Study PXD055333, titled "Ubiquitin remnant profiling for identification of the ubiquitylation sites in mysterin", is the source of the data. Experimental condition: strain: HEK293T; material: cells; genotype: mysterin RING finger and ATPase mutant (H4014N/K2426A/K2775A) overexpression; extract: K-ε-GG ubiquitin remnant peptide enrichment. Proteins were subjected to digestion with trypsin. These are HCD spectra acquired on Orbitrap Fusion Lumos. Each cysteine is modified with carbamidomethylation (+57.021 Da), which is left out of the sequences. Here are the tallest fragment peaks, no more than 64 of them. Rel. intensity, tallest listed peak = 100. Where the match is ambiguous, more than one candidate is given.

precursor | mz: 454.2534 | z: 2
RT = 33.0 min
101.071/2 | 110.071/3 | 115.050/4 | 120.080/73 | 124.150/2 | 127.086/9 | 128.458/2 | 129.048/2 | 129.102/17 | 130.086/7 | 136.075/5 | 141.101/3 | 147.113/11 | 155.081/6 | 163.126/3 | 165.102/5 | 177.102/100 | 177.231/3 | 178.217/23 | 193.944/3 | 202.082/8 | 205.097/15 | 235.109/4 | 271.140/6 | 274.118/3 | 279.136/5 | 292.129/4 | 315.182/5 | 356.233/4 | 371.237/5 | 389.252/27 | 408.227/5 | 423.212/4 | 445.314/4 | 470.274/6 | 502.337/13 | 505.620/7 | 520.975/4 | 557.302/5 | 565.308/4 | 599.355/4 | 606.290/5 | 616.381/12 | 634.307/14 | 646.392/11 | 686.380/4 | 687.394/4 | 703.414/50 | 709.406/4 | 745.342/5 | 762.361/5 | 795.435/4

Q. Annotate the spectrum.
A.
  147.113 y1 +K
  389.252 y2 +K[GG]
  502.337 y3 +L
  616.381 y4 +N
  703.414 y5 +S
  205.097 b2 +GF
  292.129 b3 +S
  129.102 y1-H2O
  130.086 y1-NH3
  599.355 y4-NH3
  686.380 y5-NH3
  274.118 b3-H2O
  177.102 a2
  202.082 int. SN
  235.109 int. FS
  356.233 int. LK[GG]
  470.274 int. NLK[GG]
  120.080 imm. F

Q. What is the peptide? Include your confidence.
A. GFSNLK[GG]K [0.99]

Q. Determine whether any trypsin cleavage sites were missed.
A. Count: 0.